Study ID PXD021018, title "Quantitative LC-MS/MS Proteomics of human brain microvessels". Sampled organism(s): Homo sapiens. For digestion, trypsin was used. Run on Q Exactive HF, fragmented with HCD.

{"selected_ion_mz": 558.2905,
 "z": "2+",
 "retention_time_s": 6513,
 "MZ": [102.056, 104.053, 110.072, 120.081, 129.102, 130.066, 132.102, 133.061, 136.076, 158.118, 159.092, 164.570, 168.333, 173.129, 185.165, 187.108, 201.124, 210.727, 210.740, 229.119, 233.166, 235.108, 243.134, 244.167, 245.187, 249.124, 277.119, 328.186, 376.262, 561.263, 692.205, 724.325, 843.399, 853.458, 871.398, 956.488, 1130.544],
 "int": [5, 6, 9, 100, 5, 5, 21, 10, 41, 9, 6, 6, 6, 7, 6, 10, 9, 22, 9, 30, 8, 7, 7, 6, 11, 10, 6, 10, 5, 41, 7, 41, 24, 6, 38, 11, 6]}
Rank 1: RTTSDYFLL
Confidence in the match: 0.98
Alternative assignments: none
Monoisotopic mass: 1114.5659 Da; Explained intensity: 56%; Cleavages seen: 4 of 8; From protein: SUMO-activating enzyme subunit 1 (SAE1, Q9UBE0); Position in protein: 235-243; Organism: Homo sapiens; Measured neutral mass: 1114.566 Da; Order not fixed by the main ion series: R1-D5
Identified fragments: 132.10 = y1+, 245.19 = y2+, 561.26 = b5+, 724.33 = b6+, 871.40 = b7+, 843.40 = a7+, 120.08 = imm F, 136.08 = imm Y